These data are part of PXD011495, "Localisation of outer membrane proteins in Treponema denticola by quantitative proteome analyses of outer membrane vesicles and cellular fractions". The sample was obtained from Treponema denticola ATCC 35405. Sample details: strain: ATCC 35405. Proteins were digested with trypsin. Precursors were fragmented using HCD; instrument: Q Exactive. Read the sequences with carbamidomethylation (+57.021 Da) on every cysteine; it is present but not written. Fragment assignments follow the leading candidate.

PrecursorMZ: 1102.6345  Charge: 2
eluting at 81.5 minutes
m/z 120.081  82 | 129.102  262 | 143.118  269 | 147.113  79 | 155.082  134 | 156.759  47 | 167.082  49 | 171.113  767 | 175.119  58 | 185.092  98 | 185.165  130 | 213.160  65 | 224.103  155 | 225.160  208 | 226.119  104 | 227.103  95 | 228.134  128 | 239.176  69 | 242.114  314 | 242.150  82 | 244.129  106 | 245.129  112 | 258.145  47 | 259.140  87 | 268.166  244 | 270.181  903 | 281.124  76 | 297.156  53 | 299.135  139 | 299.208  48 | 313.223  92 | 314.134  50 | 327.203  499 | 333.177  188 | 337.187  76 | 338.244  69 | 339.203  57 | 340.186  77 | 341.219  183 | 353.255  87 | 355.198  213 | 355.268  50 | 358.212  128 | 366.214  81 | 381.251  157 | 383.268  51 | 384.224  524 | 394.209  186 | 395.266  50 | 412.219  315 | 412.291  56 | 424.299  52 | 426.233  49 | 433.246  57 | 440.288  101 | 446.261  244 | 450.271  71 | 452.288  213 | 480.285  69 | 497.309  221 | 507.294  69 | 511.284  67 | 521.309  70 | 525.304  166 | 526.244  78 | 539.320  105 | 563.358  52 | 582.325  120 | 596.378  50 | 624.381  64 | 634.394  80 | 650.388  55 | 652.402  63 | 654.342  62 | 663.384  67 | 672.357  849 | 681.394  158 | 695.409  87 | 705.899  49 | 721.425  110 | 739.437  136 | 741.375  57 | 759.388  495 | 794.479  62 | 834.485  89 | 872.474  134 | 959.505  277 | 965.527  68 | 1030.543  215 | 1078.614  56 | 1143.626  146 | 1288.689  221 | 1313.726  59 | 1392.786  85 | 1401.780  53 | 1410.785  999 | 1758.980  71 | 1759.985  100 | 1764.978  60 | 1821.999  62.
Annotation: 147.113 is y1 +K | 333.177 is y3 +GE | 446.261 is y4 +L | 672.357 is y6 +PE | 759.388 is y7 +S | 872.474 is y8 +L | 959.505 is y9 +S | 1030.543 is y10 +A | 1143.626 is y11 +L | 1313.726 is y13 +GL | 1410.785 is y14 +P | 705.899 is y14 2+ | 1764.978 is y18 | 1821.999 is y19 +G | 171.113 is b2 +AV | 270.181 is b3 +V | 383.268 is b4 +I | 440.288 is b5 +G | 681.394 is b8 +PSG | 794.479 is b9 +I | 129.102 is y1-H2O | 258.145 is y2-H2O | 654.342 is y6-H2O | 741.375 is y7-H2O | 1392.786 is y14-H2O | 663.384 is b8-H2O | 143.118 is a2 | 412.291 is a5 | 155.082 is int(GP) | 167.082 is int(PS-H2O) | 185.092 is int(PS) | 185.165 is int(VI-CO) | 213.160 is int(VI) | 224.103 is int(GPS-H2O) | 227.103 is int(PE) | 242.114 is int(GPS) | 268.166 is int(IGP) | 299.135 is int(GPSG) | 314.134 is int(SPE) | 340.186 is int(PEL) | 355.198 is int(IGPS) | 381.251 is int(IPGL) | 452.288 is int(PGLLA) | 539.320 is int(PGLLAS)
Peptide call: AVVIGPSGIPGLLASLSPELGEK (confidence 0.99)
Modifications: none | Elemental formula: C100H170N24O31 | Monoisotopic mass: 2203.2464 Da | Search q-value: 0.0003 | Protein: Lipoprotein, putative (TDE_1185, Q73NG7) | Protein's organism: Treponema denticola | Measured neutral mass: 2203.254 Da | Order not fixed by the main ion series: A1-V2, P6-G8, G11-L12, P18-E19, G21-E22